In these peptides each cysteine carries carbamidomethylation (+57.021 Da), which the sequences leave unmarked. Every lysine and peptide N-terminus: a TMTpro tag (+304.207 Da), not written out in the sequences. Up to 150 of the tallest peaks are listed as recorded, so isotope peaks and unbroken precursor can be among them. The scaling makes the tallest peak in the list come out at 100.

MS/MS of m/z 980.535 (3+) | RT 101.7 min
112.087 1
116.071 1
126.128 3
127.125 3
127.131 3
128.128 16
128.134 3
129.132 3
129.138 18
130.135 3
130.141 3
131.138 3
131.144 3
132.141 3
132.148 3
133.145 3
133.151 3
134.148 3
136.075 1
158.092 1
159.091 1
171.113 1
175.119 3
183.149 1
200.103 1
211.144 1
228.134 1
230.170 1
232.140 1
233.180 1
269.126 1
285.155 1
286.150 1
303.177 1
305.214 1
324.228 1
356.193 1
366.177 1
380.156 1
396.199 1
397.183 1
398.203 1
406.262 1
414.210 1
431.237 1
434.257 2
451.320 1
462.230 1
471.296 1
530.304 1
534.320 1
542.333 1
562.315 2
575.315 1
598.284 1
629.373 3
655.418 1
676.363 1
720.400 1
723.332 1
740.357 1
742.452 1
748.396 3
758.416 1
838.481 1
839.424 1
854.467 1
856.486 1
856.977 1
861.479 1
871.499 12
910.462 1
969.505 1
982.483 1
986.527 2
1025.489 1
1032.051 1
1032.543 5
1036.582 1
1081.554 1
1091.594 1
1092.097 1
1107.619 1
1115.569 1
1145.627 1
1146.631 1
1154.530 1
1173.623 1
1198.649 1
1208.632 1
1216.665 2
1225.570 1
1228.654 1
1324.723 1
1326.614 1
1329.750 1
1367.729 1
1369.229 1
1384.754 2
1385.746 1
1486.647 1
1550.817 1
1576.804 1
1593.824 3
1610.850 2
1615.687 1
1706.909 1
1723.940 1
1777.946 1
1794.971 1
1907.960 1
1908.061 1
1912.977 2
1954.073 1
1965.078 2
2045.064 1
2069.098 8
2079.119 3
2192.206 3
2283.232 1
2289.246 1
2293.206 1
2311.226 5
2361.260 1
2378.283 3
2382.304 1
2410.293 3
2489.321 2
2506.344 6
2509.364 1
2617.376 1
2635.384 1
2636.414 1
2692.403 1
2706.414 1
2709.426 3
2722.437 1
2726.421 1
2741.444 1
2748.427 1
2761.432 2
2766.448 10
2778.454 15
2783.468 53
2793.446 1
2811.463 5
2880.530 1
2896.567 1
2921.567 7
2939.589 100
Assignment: EQWLNGLALPERLEDLEVVQQR (high, 99%)
Modified residues: only the fixed ones
Calculated mass: 2938.5837 Da
Cleavages seen: 20 of 21
Taxon: Rattus norvegicus
Observed mass: 2938.583 Da
Residues the ladder does not order: P10-E11
Peak identities: imm(R-NH3) (112.09); reporter ion (126.13); reporter ion (127.13); reporter ion (127.13); reporter ion (128.13); reporter ion (128.13); reporter ion (129.13); reporter ion (129.14); reporter ion (130.14); reporter ion (130.14); reporter ion (131.14); reporter ion (131.14); reporter ion (132.14); reporter ion (132.15); reporter ion (133.15); reporter ion (133.15); reporter ion (134.15); y1-NH3 (158.09); imm(W) (159.09); y1 (175.12); internal LNG (285.16); y2-NH3 (286.15); y2 (303.18); cleaved tag (305.21); internal VQQ (356.19); a1 (406.26); y3-NH3 (414.21); y3 (431.24); b1 (434.26); y4 (530.30); a2 (534.32); b2 (562.32); y5 (629.37); a3 (720.40); internal PERLED (740.36); b3 (748.40); y6 (758.42); y7-NH3 (854.47); b4 (861.48); y7 (871.50); y8-NH3 (969.51); y8 (986.53); b6 (1032.54); b16²⁺ (1091.59); b16²⁺ M+1 (1092.10); y9 (1115.57); b7 (1145.63); b7 M+1 (1146.63); b8-H2O (1198.65); b8 (1216.67); y10 (1228.65); b9 (1329.75); y11-NH3 (1367.73); y11 (1384.75); y11 M+1 (1385.75); y13-NH3 (1593.82); y13 (1610.85); y14-NH3 (1706.91); y14 (1723.94); y15-NH3 (1777.95); y15 (1794.97); y16 (1908.06); b14 (1954.07); y17 (1965.08); b15 (2069.10); y18 (2079.12); y19 (2192.21); a17 (2283.23); b17-H2O (2293.21); b17 (2311.23); y20-NH3 (2361.26); y20 (2378.28); a18 (2382.30); b18 (2410.29); y21-NH3 (2489.32); y21 (2506.34); b19 (2509.36); precursor (2939.59)

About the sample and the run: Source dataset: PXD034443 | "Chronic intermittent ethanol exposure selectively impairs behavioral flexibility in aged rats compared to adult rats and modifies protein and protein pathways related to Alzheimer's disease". The sample originates from Rattus norvegicus. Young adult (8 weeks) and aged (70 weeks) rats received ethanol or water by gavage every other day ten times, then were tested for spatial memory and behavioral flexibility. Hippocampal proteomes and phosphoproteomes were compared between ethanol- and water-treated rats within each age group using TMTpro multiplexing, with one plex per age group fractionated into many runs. The sample: material: hippocampus; time: young adult (8 weeks old at start); tmt mix: ethanol gavage and water gavage rats; fraction: 1. Proteins were digested with trypsin. The instrument in this experiment was Q Exactive HF.